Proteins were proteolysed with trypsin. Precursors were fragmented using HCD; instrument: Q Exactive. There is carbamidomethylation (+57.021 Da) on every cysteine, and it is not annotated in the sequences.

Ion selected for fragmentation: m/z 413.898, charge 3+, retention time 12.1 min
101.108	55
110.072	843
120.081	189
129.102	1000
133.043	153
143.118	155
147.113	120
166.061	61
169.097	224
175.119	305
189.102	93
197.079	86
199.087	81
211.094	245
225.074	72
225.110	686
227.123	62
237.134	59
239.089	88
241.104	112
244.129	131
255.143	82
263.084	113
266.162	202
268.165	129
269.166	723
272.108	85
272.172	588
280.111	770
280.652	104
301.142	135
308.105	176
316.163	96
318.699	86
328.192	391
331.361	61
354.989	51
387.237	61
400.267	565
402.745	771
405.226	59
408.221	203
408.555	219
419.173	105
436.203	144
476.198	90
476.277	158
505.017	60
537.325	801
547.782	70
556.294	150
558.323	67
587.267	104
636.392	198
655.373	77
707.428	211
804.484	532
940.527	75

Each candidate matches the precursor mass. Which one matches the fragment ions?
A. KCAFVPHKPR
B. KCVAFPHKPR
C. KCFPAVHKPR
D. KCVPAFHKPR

C = KCFPAVHKPR. Compare the matched b and y ions: 7 for A, 7 for B, 13 for C and 7 for D.

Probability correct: 99%
Peak annotations: [(101.108, "a(1)+"), (110.072, "imm H"), (120.081, "imm F"), (133.043, "imm C(cam)"), (169.097, "PA internal"), (175.119, "y(1)+"), (237.134, "VH internal"), (255.143, "y(2)-NH3+"), (266.162, "HK internal"), (268.165, "PAV internal"), (269.166, "y(4)++"), (272.108, "b(2)-NH3+"), (272.172, "y(2)+"), (280.111, "CF-CO internal"), (308.105, "CF internal"), (316.163, "FPA internal"), (318.699, "y(5)++"), (400.267, "y(3)+"), (402.745, "y(7)++"), (405.226, "PAVH internal"), (408.221, "prec-NH3+++"), (408.555, "prec-NH3+++ M+1"), (419.173, "b(3)-NH3+"), (436.203, "b(3)+"), (476.198, "CFPA internal"), (476.277, "y(8)++"), (537.325, "y(4)+"), (547.782, "y(9)-NH3++"), (556.294, "y(9)++"), (587.267, "b(5)-NH3+"), (636.392, "y(5)+"), (707.428, "y(6)+"), (804.484, "y(7)+")]